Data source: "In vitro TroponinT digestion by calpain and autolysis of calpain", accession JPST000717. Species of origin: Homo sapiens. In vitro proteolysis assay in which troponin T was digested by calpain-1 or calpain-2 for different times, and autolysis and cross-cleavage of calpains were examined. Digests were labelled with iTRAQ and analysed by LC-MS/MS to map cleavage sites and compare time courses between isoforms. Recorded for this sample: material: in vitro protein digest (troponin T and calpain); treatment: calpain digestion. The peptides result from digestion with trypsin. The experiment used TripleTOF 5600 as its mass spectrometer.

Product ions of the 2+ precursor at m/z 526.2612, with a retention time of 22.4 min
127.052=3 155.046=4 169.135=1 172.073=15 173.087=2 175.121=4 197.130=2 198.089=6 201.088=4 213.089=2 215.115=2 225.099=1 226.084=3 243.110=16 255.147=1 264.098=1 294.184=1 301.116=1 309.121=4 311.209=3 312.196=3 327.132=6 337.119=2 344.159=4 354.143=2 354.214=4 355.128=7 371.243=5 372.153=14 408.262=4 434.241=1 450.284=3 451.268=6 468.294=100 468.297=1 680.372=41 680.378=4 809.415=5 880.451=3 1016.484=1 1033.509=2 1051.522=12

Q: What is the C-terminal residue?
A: Arginine (R)

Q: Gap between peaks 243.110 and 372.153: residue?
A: Subtraction gives 129.043, which matches the residue mass of glutamate (E) (129.043).

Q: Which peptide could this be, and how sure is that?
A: GNAEPDPPVR
Est. probability: 0.99

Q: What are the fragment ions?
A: y1 at 175.121 | y3 at 371.243 | y4 at 468.294 | y6 at 680.372 | y7 at 809.415 | y8 at 880.451 | b2 at 172.073 | b3 at 243.110 | b4 at 372.153 | y3-NH3 at 354.214 | y4-H2O at 450.284 | y4-NH3 at 451.268 | b2-NH3 at 155.046 | b3-H2O at 225.099 | b3-NH3 at 226.084 | b4-H2O at 354.143 | b4-NH3 at 355.128 | a3 at 215.115 | a4 at 344.159 | precursor at 1051.522 | int(PV-CO) at 169.135 | int(PV) at 197.130 | int(AE) at 201.088 | int(PD) at 213.089 | int(PPV) at 294.184

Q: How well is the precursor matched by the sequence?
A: -1.5 ppm, based on a calculated m/z of 526.2620.

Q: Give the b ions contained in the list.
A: b2, b3 and b4.

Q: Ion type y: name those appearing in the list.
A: y1, y3, y4, y6, y7 and y8.

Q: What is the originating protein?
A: Advillin (AVIL, O75366), residues 504 to 513.